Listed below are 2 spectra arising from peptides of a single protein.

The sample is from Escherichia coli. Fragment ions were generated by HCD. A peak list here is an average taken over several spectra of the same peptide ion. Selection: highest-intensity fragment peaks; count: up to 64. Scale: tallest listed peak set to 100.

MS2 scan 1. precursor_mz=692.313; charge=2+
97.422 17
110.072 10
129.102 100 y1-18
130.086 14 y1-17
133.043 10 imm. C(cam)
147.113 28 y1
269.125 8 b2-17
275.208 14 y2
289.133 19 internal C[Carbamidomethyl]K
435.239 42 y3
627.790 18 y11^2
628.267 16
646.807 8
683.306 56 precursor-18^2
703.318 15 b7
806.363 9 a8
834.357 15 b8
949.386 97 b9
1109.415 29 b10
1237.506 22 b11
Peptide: ERTGAGMMDC[Carbamidomethyl]KK [99%]

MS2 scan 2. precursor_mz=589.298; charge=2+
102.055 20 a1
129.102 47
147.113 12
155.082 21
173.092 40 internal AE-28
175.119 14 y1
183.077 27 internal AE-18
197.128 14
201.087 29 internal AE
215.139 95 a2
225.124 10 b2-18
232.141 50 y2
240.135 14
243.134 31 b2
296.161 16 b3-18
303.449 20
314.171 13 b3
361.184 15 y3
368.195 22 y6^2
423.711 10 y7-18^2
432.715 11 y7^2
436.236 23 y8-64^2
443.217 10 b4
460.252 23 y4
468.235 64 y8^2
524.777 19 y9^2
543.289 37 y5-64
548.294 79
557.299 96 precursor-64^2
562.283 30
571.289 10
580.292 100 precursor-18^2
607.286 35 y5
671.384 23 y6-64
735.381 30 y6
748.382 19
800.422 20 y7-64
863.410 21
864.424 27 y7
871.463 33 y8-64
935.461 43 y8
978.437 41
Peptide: EIAEKM[Oxidation]VEGR [99%]

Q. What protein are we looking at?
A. Elongation factor Ts (tsf, P0A6P1).

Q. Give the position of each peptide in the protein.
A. ERTGAGMMDCKK (14-25), EIAEKMVEGR (210-219).

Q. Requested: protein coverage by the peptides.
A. 8% (22 of 283 residues).